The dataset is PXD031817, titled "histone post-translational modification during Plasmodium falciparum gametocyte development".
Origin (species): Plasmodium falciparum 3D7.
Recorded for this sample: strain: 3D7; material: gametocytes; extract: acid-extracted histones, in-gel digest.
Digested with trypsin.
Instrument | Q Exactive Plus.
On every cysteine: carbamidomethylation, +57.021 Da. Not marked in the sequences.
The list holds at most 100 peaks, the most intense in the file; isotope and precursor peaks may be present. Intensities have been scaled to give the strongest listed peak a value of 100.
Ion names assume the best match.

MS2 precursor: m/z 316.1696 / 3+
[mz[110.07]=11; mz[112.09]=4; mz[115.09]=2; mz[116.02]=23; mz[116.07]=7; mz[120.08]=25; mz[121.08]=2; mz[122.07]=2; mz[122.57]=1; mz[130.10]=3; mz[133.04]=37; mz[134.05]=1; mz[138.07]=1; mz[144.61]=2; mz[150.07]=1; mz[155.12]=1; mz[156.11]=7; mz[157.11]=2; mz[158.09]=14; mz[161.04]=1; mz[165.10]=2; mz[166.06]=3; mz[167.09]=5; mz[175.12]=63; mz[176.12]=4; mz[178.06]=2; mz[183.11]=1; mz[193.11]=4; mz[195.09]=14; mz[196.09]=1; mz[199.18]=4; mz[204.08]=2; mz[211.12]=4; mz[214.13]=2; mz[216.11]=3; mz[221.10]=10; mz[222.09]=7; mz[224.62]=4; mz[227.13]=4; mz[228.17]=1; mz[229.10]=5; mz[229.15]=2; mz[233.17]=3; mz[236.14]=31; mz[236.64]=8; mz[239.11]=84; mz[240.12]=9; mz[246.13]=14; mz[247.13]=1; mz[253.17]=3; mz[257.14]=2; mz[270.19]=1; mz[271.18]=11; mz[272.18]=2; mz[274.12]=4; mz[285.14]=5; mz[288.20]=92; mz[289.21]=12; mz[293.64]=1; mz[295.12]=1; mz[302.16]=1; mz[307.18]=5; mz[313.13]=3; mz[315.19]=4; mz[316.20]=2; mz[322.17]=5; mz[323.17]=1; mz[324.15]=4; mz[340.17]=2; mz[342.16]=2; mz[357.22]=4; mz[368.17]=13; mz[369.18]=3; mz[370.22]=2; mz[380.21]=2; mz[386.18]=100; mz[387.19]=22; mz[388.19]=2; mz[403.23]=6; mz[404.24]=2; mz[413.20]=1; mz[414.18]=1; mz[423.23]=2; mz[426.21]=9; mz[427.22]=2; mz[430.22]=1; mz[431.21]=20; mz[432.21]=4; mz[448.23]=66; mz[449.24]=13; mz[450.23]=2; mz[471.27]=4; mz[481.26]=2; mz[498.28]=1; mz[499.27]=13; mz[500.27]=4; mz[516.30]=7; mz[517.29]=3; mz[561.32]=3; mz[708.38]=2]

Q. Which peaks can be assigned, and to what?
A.
mz,ion
175.12,y1
288.20,y2
144.61,y2²⁺
448.23,y3
224.62,y3²⁺
561.32,y4
708.38,y5
423.23,y6²⁺
239.11,b2
386.18,b3
499.27,b4
157.11,y1-H2O
158.09,y1-NH3
270.19,y2-H2O
271.18,y2-NH3
430.22,y3-H2O
431.21,y3-NH3
216.11,y3-NH3²⁺
221.10,b2-H2O
368.17,b3-H2O
481.26,b4-H2O
211.12,a2
471.27,a4
246.13,int. LC-CO
257.14,int. HF-CO
274.12,int. LC
285.14,int. HF
110.07,imm. H
112.09,imm. R-NH3
120.08,imm. F
133.04,imm. C(cam)
121.08,imm. F 13C
134.05,imm. C(cam) 13C
176.12,y1 13C
240.12,b2 13C
247.13,int. LC-CO 13C
272.18,y2-NH3 13C
289.21,y2 13C
369.18,b3-H2O 13C
387.19,b3 13C
388.19,b3 13C2
432.21,y3-NH3 13C
449.24,y3 13C
500.27,b4 13C

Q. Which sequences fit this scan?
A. THFLCLR (99%)

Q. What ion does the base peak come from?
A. The m/z 386.18 peak is b3, meaning the first 3 residues (THF), charge 1+.

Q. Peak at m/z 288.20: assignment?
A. m/z 288.20, ion y2, the last 2 residues (LR), charge 1+.